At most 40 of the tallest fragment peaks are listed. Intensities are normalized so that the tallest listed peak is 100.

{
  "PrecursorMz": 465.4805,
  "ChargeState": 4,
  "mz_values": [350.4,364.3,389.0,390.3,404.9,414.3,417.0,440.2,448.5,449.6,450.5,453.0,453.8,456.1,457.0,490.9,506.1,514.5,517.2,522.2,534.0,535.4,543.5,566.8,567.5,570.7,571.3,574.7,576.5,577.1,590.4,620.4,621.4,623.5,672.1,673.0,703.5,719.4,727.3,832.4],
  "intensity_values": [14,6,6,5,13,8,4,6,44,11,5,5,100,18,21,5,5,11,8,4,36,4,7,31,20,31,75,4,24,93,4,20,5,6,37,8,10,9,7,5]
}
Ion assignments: b6++ = 364.3, y3 = 390.3, y7++ = 417.0, y11+++ = 448.5, b8++ = 514.5, b4 = 517.2, y13+++ = 534.0, y9++ = 566.8, b9++ = 571.3, y14+++ = 577.1, y5 or b10++ = 620.4, y10++ = 623.5, y11++ = 672.1, y6 = 719.4, y7 = 832.4
Rank 1: MEKQPLYHLVDDNEK (confidence 0.99)
Modifications: none
Molecular formula: C81H127N21O27S
Precursor mass error: -0.1 ppm
Bond coverage: 8 of 14
Order not shown by the fragments: K3-Q4, Y7-H8, V10-D12, N13-K15

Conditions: The study's record names Bathymodiolus thermophilus and Bathymodiolus azoricus. Experimental condition: material: gill tissue. Protein digestion was performed with trypsin. Fragment m/z values are accurate only to about 0.5.